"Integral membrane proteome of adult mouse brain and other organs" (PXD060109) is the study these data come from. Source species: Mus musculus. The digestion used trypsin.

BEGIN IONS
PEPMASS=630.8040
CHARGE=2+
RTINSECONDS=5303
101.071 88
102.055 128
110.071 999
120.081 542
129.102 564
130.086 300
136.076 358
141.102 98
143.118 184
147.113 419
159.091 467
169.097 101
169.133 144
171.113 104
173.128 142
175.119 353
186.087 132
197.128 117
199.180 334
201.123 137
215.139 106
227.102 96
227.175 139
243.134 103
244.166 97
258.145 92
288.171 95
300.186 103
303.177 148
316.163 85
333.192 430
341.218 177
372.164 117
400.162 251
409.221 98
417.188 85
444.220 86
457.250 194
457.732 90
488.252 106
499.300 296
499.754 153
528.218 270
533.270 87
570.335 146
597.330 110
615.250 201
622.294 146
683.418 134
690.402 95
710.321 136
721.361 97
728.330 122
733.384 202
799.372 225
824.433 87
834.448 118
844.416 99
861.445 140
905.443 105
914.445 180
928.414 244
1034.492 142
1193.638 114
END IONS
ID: (+27.99)-SFHQSLAEWK (prob. 0.75) / S(+27.99)FHQSLAEWK (prob. 0.15)
Protein match: Sodium/potassium-transporting ATPase subunit beta-3 (Atp1b3, P97370)
Peak annotations (best match): immonium Q = 101.071, immonium E = 102.055, immonium H = 110.071, immonium F = 120.081, y1-H2O = 129.102, y1-NH3 = 130.086, y1 = 147.113, immonium W = 159.091, int(SL-CO) = 173.128, int(SL) = 201.123, y2-NH3 = 316.163, y2 = 333.192, a3 = 372.164, b3 = 400.162, y3-H2O = 444.220, y8^2+ = 499.754, b4 = 528.218, y4 = 533.270, b5 = 615.250, p-NH3^2+ = 622.294, b6-H2O = 710.321, b6 = 728.330, y6 = 733.384, b7 = 799.372, y7-NH3 = 844.416, y7 = 861.445, b8 = 928.414